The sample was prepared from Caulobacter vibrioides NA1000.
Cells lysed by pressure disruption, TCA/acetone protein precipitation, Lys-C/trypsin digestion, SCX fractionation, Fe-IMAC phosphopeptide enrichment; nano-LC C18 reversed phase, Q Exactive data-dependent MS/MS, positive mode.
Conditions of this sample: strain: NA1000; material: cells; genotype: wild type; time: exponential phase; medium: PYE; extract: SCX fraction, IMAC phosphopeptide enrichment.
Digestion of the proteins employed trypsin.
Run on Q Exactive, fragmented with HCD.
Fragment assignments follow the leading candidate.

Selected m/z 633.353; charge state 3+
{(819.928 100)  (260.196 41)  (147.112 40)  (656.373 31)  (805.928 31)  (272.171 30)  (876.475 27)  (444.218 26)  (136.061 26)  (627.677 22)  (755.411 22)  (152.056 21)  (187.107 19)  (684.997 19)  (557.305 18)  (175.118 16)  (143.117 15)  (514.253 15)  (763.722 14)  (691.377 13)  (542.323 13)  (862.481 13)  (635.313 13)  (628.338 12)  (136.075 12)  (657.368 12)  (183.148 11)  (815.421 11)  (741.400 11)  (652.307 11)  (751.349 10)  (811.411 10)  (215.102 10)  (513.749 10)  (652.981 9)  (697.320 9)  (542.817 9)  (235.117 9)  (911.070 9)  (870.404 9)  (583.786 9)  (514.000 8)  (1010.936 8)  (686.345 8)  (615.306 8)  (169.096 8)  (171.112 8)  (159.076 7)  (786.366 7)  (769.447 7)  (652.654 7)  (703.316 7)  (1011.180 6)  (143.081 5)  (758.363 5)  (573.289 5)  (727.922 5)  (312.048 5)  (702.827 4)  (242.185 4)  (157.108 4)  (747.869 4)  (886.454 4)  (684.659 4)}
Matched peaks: 147.112 y1+, 260.196 y2+, 815.421 y7+, 727.922 y13++, 444.218 b4+, 557.305 b5+, 656.373 b6+, 769.447 b7+, 542.323 b10++, 691.377 b13++, 755.411 b14++, 819.928 b15++, 876.475 b16++, 242.185 y2-H2O+, 862.481 y16-H2O++, 811.411 b15-NH3++, 627.677 precursor-NH3+++, 159.076 internal-AS
Likeliest peptide: RATDIVLASRPSNQELK
Estimated confidence: 99%
Modifications: none | Theoretical neutral mass: 1897.0381 Da | Observed mass: 1897.037 Da